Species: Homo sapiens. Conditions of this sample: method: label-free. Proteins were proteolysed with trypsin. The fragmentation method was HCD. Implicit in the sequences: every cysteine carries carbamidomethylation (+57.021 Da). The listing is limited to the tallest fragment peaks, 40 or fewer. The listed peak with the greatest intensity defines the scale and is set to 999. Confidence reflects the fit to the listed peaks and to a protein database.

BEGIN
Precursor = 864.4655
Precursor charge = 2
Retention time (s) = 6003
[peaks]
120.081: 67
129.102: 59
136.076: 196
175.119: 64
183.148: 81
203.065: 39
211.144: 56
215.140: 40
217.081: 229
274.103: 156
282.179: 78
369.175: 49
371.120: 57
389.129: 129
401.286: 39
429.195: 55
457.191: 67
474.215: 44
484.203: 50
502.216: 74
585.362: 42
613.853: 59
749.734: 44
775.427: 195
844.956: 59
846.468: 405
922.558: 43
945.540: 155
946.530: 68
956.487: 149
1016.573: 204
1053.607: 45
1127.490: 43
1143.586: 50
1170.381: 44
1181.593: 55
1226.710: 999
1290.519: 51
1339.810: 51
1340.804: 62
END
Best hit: SGN[+0.9840]ELPLAVASTADLIR
Confidence in the match: 0.99
Chemical formula: C74H126N20O27
Backbone bonds with an ion: 8 of 16
Protein match: Ribosomal biogenesis protein LAS1L (LAS1L, Q9Y4W2)
Ions assigned: [(175.119, "y1+"), (401.286, "y3+"), (775.427, "y7+"), (846.468, "y8+"), (945.540, "y9+"), (1016.573, "y10+"), (1226.710, "y12+"), (613.853, "y12++"), (1339.810, "y13+"), (389.129, "b4+"), (502.216, "b5+"), (371.120, "b4-H2O+"), (484.203, "b5-H2O+"), (183.148, "LP-CO internal"), (211.144, "LP internal"), (282.179, "PLA internal"), (1340.804, "y13+ isotope")]